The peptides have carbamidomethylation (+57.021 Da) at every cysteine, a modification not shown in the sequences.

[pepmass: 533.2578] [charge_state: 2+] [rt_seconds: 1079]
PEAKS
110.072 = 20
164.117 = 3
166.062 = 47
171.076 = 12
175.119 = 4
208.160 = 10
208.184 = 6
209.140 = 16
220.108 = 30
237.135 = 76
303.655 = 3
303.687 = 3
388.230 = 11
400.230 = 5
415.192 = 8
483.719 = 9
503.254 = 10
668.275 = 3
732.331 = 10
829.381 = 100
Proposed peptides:
* VHPNDDVNR (secure)
Mods: none | Chemical formula: C43H68N16O16 | Calculated monoisotopic mass: 1064.4999 Da | Mass error: +1.1 ppm | Bond coverage: 6 of 8 | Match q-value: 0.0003 | Measured neutral mass: 1064.501 Da
Matched peaks: y7 (829.38), b2 (237.14), imm. H (110.07), a2 (209.14), y3 (388.23), y4 (503.25), y6 (732.33), y8^2 (483.72), y7^2 (415.19), y1 (175.12)

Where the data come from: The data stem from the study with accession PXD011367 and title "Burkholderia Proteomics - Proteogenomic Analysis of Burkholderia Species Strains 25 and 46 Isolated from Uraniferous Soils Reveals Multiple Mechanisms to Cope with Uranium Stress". Biological source: Burkholderia sp. H5.7(2011). The digest was prepared with trypsin. Data were collected on Q Exactive.